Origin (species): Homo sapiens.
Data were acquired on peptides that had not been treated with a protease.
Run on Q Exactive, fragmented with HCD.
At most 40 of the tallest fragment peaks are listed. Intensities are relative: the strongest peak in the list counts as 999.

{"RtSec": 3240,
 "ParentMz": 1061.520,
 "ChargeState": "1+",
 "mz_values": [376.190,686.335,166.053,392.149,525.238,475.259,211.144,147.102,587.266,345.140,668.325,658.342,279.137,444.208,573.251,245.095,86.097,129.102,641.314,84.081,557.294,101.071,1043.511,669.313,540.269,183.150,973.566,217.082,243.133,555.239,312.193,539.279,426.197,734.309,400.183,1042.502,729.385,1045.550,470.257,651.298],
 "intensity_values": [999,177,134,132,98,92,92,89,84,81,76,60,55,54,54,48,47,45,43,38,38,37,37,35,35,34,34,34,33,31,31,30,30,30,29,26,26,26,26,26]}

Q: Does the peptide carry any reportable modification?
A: Yes, this peptide has oxidation on M9.

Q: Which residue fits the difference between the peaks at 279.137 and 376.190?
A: The gap equals 97.053 and corresponds to proline (P), which has a residue mass of 97.053.

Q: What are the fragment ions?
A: y1 166.053, y2 279.137, y3 376.190, y4 475.259, b2 243.133, b5 587.266, b6 686.335, y3-CH4SO 312.193, b6-H2O 668.325, b6-NH3 669.313, a6 658.342, parent-H2O 1043.511, int PL-CO 183.150, int PL 211.144, int ES 217.082, int SEQ 345.140, int SEQV 444.208, imm. L/I 86.097, imm. Q 101.071

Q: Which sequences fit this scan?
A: LESEQVPLM[Oxidation], almost certain, 99%